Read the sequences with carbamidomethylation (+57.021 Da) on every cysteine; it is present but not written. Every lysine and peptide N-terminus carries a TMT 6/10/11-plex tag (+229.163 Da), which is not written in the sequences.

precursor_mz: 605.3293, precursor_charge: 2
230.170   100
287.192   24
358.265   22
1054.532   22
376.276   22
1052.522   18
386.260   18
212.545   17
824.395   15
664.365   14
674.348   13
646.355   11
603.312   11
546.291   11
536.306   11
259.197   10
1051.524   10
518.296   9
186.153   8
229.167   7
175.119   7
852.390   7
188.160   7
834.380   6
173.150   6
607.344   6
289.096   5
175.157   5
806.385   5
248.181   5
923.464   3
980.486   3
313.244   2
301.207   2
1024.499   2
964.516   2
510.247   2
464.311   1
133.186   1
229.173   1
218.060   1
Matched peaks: internal CG at 218.060, intact tag at 230.170, a1 at 259.197, b1 at 287.192, internal CGA at 289.096, a2 at 358.265, y1 at 376.276, b2 at 386.260, a3 at 518.296, y2 at 536.306, b3 at 546.291, b4 at 603.312, y3 at 607.344, y4-H2O at 646.355, y4 at 664.365, b5 at 674.348, a6 at 806.385, y5 at 824.395, b6 at 834.380, y6 at 923.464
Hits: {"GVCGACK": "very high"}
Calculated mass: 1208.6411 Da
Error: +2.4 ppm
Matched intensity: 70%
Source protein: Paxillin (Pxn, Q8VI36)
Residues: 356-362
Observed mass: 1208.644 Da

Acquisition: The sample was taken from Mus musculus. The digest was prepared with trypsin. Data acquired on Q Exactive HF.